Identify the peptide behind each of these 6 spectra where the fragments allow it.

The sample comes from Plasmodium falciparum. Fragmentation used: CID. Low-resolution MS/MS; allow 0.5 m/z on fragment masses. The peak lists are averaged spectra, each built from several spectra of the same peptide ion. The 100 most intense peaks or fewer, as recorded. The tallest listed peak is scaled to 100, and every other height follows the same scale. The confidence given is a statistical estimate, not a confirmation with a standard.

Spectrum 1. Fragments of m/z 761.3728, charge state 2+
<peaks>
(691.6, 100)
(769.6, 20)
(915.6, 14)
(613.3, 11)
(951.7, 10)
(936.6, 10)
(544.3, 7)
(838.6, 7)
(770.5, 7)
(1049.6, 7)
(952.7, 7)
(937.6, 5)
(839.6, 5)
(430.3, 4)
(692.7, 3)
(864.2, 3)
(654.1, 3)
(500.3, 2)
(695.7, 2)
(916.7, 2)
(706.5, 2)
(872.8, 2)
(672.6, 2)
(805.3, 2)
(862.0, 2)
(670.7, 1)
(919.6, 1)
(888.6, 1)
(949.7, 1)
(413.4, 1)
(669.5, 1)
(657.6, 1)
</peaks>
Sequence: [+42.0106]-MEK[+42.0106]IS[+79.9663]PEILAAR [fairly high]
Mods: acetylation on the N-terminus, acetylation on K3 and phosphorylation on S5 | Monoisotopic mass: 1520.7310 Da
Interpreted peaks: 430.3 -> y4+, 769.6 -> y7+, 770.5 -> y7+ 13C, 838.6 -> y8-H3PO4+, 839.6 -> y8-H3PO4+ 13C, 936.6 -> y8+, 937.6 -> y8+ 13C, 951.7 -> y9-H3PO4+, 952.7 -> y9-H3PO4+ 13C, 1049.6 -> y9+

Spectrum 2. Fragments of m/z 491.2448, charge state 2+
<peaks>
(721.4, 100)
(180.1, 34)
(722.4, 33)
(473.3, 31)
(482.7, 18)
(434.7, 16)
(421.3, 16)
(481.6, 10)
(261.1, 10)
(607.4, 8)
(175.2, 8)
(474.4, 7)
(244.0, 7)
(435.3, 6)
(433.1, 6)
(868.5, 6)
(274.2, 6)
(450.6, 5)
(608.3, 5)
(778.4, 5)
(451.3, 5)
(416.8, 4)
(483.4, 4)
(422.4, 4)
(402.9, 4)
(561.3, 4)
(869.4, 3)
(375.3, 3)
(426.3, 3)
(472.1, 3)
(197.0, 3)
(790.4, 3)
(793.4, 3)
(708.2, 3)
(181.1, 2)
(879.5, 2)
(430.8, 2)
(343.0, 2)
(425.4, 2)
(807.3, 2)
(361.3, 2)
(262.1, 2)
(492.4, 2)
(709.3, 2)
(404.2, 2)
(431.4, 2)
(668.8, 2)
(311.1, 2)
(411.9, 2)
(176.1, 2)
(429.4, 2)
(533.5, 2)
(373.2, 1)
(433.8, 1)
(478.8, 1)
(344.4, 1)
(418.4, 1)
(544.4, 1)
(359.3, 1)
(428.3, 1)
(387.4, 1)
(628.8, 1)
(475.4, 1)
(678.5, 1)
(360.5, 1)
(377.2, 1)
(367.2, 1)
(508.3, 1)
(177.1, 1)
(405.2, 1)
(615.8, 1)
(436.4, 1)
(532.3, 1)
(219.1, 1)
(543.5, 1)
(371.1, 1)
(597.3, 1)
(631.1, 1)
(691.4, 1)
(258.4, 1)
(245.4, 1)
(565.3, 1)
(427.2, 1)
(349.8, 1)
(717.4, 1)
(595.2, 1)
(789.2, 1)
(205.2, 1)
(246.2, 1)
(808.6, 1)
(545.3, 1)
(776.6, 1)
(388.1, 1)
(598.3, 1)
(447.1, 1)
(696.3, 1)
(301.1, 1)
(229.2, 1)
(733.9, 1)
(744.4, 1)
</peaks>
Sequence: LM[+15.9949]NDAFVR [high]
Mods: oxidation on M2 | Monoisotopic mass: 980.4750 Da
Interpreted peaks: 175.2 -> y1+, 261.1 -> b2+, 274.2 -> y2+, 375.3 -> b3+, 421.3 -> y3+, 422.4 -> y3+ 13C, 434.7 -> y7++, 473.3 -> b4-NH3+, 561.3 -> b5+, 607.4 -> y5+, 708.2 -> b6+, 721.4 -> y6+, 722.4 -> y6+ 13C, 790.4 -> b7-NH3+, 807.3 -> b7+, 868.5 -> y7+, 869.4 -> y7+ 13C

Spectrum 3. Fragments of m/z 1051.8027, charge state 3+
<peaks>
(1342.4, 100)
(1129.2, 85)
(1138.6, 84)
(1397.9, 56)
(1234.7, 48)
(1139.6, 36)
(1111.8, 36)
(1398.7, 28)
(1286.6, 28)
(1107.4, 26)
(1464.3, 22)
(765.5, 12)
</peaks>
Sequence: NNLESQITS[+79.9663]DEENDAKFPLFYVEENK [very low] / NNLESQIT[+79.9663]SDEENDAKFPLFYVEENK [very low] / NNLES[+79.9663]QITSDEENDAKFPLFYVEENK [very low]
Same sequence; the site is what is uncertain.
Interpreted peaks (first sequence): 1129.2 -> y19-H3PO4++, 1138.6 -> y9+, 1139.6 -> y9+ 13C, 1234.7 -> y20++, 1342.4 -> y22++

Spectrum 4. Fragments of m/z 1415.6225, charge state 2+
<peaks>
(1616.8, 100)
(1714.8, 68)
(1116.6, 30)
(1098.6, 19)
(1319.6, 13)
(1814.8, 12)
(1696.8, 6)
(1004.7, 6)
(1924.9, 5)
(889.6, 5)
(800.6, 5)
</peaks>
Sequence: EELGELFAQVPS[+79.9663]MGEEGGDADLSIEK [low]
Interpreted peaks: 889.6 -> b8+, 1004.7 -> y10+, 1098.6 -> b10-H2O+, 1116.6 -> b10+, 1319.6 -> y13+, 1616.8 -> y16-H3PO4+, 1696.8 -> y16-H2O+, 1714.8 -> y16+, 1924.9 -> y18-NH3+

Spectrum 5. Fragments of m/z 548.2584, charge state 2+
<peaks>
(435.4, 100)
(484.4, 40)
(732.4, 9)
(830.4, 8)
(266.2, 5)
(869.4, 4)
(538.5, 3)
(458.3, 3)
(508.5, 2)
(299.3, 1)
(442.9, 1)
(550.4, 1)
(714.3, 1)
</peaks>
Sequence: KHS[+79.9663]INNFR [fairly high]
Mods: phosphorylation on S3 | Monoisotopic mass: 1094.5022 Da
Interpreted peaks: 266.2 -> b2+, 435.4 -> y7-H3PO4++, 484.4 -> y7++, 732.4 -> y6-H3PO4+, 830.4 -> y6+, 869.4 -> y7-H3PO4+

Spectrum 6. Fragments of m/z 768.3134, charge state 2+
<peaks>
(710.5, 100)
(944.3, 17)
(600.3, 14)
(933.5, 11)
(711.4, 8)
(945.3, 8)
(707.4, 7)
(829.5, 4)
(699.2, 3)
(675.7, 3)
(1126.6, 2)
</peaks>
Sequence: SS[+79.9663]SNM[+15.9949]INNPSNFK [very low] / SSS[+79.9663]NM[+15.9949]INNPSNFK [very low] / S[+79.9663]SSNM[+15.9949]INNPSNFK [very low]
Same sequence; the site is what is uncertain.
Interpreted peaks (first sequence): 675.7 -> y12-H3PO4++, 699.2 -> b6-NH3+, 933.5 -> y8+, 944.3 -> b8+, 945.3 -> b8+ 13C